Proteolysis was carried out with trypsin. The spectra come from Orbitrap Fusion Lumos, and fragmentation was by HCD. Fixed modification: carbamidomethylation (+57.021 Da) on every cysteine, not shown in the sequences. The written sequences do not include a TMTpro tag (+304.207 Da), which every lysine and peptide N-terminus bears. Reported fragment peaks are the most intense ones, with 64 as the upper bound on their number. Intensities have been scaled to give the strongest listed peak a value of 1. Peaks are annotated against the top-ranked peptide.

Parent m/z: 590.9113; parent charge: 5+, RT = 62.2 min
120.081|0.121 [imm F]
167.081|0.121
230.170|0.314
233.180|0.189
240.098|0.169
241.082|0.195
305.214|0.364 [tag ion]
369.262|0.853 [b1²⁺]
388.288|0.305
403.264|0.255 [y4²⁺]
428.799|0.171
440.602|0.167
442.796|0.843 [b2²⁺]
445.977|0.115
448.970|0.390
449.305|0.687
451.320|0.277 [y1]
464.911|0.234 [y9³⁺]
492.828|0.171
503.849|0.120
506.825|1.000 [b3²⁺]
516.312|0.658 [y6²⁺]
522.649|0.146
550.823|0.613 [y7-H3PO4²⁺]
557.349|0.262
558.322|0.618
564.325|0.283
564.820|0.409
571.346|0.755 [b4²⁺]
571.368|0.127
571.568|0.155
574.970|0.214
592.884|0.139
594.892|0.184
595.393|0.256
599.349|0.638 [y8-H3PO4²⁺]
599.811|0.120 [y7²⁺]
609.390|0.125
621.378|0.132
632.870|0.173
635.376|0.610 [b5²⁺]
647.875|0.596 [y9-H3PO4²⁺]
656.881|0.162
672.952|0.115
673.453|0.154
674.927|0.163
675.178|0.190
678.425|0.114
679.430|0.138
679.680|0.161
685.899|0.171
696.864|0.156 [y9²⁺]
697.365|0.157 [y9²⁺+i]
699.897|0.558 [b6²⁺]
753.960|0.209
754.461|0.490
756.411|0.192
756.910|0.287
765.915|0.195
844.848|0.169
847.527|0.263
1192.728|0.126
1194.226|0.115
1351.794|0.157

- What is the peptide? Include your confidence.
  KFQEQECPPS[Phospho]PEPTRK, high, 99%

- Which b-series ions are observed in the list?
  b1, b2, b3, b4, b5 and b6.